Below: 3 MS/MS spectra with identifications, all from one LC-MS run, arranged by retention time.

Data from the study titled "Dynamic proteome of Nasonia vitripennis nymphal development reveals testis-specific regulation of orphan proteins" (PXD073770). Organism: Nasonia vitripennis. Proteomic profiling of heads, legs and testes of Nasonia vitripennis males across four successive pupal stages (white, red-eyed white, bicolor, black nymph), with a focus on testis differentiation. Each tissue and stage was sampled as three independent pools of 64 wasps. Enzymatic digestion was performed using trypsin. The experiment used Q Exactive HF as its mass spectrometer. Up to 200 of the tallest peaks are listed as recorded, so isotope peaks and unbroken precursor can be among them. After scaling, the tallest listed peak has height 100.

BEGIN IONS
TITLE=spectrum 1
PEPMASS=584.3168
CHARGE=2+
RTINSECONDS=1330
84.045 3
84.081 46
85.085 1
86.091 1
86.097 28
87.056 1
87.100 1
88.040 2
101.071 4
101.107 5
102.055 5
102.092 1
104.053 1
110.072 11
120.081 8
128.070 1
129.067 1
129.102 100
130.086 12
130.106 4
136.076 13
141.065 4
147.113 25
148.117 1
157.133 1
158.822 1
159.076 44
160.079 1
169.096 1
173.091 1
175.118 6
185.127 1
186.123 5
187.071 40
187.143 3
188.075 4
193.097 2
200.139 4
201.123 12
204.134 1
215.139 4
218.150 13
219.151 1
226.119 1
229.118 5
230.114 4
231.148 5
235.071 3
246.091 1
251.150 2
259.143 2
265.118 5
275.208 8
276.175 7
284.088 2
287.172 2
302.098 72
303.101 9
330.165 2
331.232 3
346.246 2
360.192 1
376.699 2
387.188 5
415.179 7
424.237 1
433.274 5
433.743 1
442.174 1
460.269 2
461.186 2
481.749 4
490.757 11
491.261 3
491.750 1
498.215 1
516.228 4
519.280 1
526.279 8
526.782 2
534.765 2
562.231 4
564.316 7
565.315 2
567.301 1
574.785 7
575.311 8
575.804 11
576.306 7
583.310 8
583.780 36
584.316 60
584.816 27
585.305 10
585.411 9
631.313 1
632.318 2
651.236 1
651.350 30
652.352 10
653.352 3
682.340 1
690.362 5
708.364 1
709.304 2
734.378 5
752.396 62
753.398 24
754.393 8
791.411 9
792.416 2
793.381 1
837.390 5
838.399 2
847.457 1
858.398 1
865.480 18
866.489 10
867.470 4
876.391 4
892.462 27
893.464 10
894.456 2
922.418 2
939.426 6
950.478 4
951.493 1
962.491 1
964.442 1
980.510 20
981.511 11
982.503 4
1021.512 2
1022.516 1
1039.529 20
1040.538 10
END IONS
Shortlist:
1. KFTTTEEIAK [almost certain, 99%]
Modifications: none | Chemical formula: C52H86N12O18 | Matched intensity: 43% | Measured neutral mass: 1166.619 Da | Residues the ladder does not order: T5-E6
Annotated peaks: {"129.102": "y1-H2O", "584.316": "p²⁺", "84.081": "Imm-K-NH3", "86.097": "Imm-L/I", "584.816": "p²⁺ 13C", "892.462": "y8", "147.113": "y1", "1039.529": "y9", "218.150": "y2", "130.086": "y1-NH3", "201.123": "y2-NH3", "575.804": "p-NH3²⁺", "1040.538": "y9 13C", "893.464": "y8 13C", "791.411": "y7", "575.311": "p-H2O²⁺", "120.081": "Imm-F", "276.175": "b2", "576.306": "p-NH3²⁺ 13C", "837.390": "b7", "102.055": "Imm-E", "690.362": "y6", "101.107": "a1", "200.139": "y2-H2O", "950.478": "b8", "130.106": "y1-H2O 13C", "84.045": "Imm-E-H2O", "331.232": "y3", "792.416": "y7 13C", "259.143": "b2-NH3", "460.269": "y4", "461.186": "TTEE internal", "1021.512": "b9", "838.399": "b7 13C", "85.085": "Imm-K-NH3 13C", "708.364": "b6", "1022.516": "b9 13C", "87.100": "Imm-L/I 13C", "360.192": "b3-NH3", "219.151": "y2 13C", "148.117": "y1 13C"}
Likely interfering peptide: DADLTSMSAKK, 2+, precursor 583.79. Ions: b2 187.071, y2 275.208, b3 302.098, y3 346.246, b4 415.179, y4 433.274, b5 516.228, y5 564.316, y6 651.350, y7 752.396, y8 865.480, y9 980.510

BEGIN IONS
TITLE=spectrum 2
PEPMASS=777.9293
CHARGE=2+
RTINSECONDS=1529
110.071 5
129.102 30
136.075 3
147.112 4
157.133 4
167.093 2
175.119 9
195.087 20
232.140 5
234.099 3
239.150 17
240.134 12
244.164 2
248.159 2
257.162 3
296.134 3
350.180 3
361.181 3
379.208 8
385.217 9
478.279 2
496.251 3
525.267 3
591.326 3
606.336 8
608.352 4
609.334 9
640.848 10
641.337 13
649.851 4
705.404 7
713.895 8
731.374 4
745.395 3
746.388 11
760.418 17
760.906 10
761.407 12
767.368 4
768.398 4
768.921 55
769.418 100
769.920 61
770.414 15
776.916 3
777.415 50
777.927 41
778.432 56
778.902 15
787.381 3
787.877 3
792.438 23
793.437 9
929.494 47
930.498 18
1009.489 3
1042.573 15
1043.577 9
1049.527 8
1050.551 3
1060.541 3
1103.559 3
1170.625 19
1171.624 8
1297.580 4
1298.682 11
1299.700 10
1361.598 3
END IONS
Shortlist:
1. QKQQIHSVQVFGR [almost certain, 99%]
Modifications: none | Chemical formula: C68H111N23O19 | Matched intensity: 71% | Measured neutral mass: 1553.844 Da | Residues the ladder does not order: none
Annotated peaks: {"769.418": "p-NH3²⁺", "769.920": "p-NH3²⁺ 13C", "778.432": "p²⁺ 13C", "768.921": "p-H2O²⁺", "929.494": "y8", "777.927": "p²⁺", "792.438": "y7", "1170.625": "y10", "930.498": "y8 13C", "239.150": "b2-H2O", "1042.573": "y9", "641.337": "y11-NH3²⁺", "240.134": "b2-NH3", "1298.682": "y11", "746.388": "b6-NH3", "640.848": "y11-H2O²⁺", "385.217": "b3", "1043.577": "y9 13C", "175.119": "y1", "609.334": "b5-NH3", "793.437": "y7 13C", "606.336": "y5", "379.208": "y3", "1171.624": "y10 13C", "713.895": "y12²⁺", "705.404": "y6", "232.140": "y2", "110.071": "Imm-H", "608.352": "b5-H2O", "649.851": "y11²⁺", "496.251": "b4-NH3", "257.162": "b2", "1060.541": "b9-NH3", "745.395": "b6-H2O", "478.279": "y4"}

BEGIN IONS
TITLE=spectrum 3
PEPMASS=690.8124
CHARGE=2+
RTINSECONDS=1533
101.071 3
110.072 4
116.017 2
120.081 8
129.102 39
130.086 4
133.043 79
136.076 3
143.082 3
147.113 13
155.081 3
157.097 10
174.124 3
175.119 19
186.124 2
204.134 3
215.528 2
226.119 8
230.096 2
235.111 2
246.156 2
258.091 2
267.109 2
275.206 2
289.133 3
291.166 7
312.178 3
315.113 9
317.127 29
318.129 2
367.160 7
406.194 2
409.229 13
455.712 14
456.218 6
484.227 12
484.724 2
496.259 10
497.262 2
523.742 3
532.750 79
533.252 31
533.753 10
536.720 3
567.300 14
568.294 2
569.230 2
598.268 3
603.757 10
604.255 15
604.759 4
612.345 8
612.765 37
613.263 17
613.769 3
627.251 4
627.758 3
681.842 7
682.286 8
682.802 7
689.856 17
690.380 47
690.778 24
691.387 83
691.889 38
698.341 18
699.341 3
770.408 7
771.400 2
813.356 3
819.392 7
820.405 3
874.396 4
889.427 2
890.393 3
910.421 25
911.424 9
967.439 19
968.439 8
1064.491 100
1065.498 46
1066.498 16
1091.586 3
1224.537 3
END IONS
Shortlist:
1. GVC[Carbamidomethyl]PGPDMASPHR [almost certain, 99%]
Modifications: carbamidomethylation on C3 | Chemical formula: C56H89N19O18S2 | Matched intensity: 67% | Measured neutral mass: 1379.610 Da | Residues the ladder does not order: G1-V2
Annotated peaks: {"1064.491": "y10", "133.043": "Imm-C(cam)", "532.750": "y10²⁺", "1065.498": "y10 13C", "129.102": "a2", "612.765": "y11²⁺", "533.252": "y10²⁺ 13C", "317.127": "b3", "910.421": "y8", "967.439": "y9", "175.119": "y1", "698.341": "y6", "613.263": "y11²⁺ 13C", "1066.498": "y10 13C2", "604.255": "y11-NH3²⁺", "567.300": "y5", "455.712": "y8²⁺", "409.229": "y3", "484.227": "y9²⁺", "496.259": "y4", "603.757": "b12²⁺", "157.097": "b2", "533.753": "y10²⁺ 13C2", "911.424": "y8 13C", "315.113": "C[Carbamidomethyl]PG internal", "968.439": "y9 13C", "367.160": "PGPD internal", "110.072": "Imm-H", "604.759": "y11-NH3²⁺ 13C", "155.081": "PG internal", "699.341": "y6 13C", "613.769": "y11²⁺ 13C2", "312.178": "y2", "289.133": "a3", "1224.537": "y11", "813.356": "y7", "523.742": "y10-H2O²⁺", "497.262": "y4 13C", "484.724": "y9²⁺ 13C", "318.129": "b3 13C", "258.091": "C[Carbamidomethyl]P internal", "230.096": "C[Carbamidomethyl]P-CO internal"}